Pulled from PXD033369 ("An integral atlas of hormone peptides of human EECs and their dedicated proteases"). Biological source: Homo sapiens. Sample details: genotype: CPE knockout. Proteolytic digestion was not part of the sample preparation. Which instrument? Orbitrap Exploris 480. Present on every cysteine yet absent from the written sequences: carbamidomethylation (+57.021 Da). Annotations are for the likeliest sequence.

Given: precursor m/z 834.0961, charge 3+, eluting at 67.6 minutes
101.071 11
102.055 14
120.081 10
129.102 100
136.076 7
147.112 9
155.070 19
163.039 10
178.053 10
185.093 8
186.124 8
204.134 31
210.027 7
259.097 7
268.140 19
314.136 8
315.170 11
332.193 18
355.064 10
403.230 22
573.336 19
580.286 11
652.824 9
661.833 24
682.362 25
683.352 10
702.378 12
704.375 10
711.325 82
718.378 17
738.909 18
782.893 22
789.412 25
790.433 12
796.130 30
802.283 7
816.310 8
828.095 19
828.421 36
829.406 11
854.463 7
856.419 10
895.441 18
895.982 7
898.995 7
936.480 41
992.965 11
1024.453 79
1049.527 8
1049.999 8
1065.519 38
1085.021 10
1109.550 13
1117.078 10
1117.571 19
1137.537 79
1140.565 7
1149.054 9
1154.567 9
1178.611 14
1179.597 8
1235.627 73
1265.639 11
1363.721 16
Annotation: 101.071 Imm-Q; 102.055 Imm-E; 120.081 Imm-F; 129.102 y1-H2O; 147.112 y1; 185.093 int. PS; 186.124 y2-H2O; 204.134 y2; 268.140 b2; 314.136 int. PSE; 315.170 y3-NH3; 332.193 y3; 403.230 y4; 573.336 y6; 580.286 b6; 652.824 b13-H2O^2; 661.833 b13^2; 682.362 y13^2; 702.378 y7; 711.325 b7; 718.378 b14^2; 738.909 y14^2; 782.893 b15^2; 789.412 y8; 828.095 parent-H2O^3; 828.421 parent-NH3^3; 856.419 b16^2; 936.480 y9; 992.965 b19^2; 1024.453 b10; 1049.527 b20^2; 1065.519 y10; 1085.021 b21^2; 1117.078 y22^2; 1117.571 y22^2+i; 1137.537 b11; 1140.565 b22-NH3^2; 1149.054 b22^2; 1178.611 y11; 1235.627 y12; 1265.639 b12; 1363.721 y13
Hits:
* [Gln->pyro-Glu]-QRPSGAMPSEIKGLEFSEGLAQGK | strong, 90%
Modified residues: cyclisation to pyroglutamate on the N-terminus | Molecular formula: C108H174N30O36S | Calculated monoisotopic mass: 2499.2428 Da | Backbone bonds with an ion: 17 of 23 | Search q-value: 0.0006 | Protein's organism: Homo sapiens | Stretches of unproven order: Q1-R2, P3-A6, P8-E10